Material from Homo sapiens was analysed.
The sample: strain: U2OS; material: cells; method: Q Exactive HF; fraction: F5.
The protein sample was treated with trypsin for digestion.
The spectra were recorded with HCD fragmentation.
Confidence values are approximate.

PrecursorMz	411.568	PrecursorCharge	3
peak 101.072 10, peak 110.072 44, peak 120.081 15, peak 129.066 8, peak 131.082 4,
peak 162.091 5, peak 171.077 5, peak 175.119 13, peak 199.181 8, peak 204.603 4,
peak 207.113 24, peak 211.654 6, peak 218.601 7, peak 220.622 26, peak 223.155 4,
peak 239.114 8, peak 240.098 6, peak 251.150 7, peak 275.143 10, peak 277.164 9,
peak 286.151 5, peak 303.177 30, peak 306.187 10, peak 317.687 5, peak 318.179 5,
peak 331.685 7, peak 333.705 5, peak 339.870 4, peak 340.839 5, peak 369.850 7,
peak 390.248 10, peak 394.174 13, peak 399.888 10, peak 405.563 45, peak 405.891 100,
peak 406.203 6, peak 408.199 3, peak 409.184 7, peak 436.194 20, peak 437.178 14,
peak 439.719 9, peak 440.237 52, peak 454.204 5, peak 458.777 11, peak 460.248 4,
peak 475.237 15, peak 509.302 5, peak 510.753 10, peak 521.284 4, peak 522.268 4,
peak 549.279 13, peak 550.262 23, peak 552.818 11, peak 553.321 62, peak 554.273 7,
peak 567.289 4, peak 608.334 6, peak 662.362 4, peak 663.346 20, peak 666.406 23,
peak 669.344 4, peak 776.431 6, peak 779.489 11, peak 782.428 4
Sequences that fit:
1) QSTHLILHQR, 99%
Bond coverage: 9 of 9
From protein: Zinc finger protein 10 (ZNF10, P21506)
Precursor neutral mass: 1231.682 Da
Residues the ladder does not order: none
Identified fragments:
101.072 → a1
110.072 → Imm-H
175.119 → y1
218.601 → b4-H2O²⁺
220.622 → y3²⁺
223.155 → internal HL-CO
239.114 → internal TH
251.150 → internal HL
275.143 → b5-H2O²⁺
277.164 → y4²⁺
286.151 → y2-NH3
303.177 → y2
306.187 → y7³⁺
331.685 → b6-H2O²⁺
333.705 → y5²⁺
339.870 → y8³⁺
390.248 → y6²⁺
405.563 → parent-H2O³⁺
405.891 → parent-NH3³⁺
436.194 → b4-H2O
437.178 → b4-NH3
440.237 → y3
454.204 → b4
458.777 → y7²⁺
509.302 → y8²⁺
549.279 → b5-H2O
550.262 → b5-NH3
552.818 → y9²⁺
553.321 → y4
567.289 → b5
662.362 → b6-H2O
663.346 → b6-NH3
666.406 → y5
776.431 → b7-NH3
779.489 → y6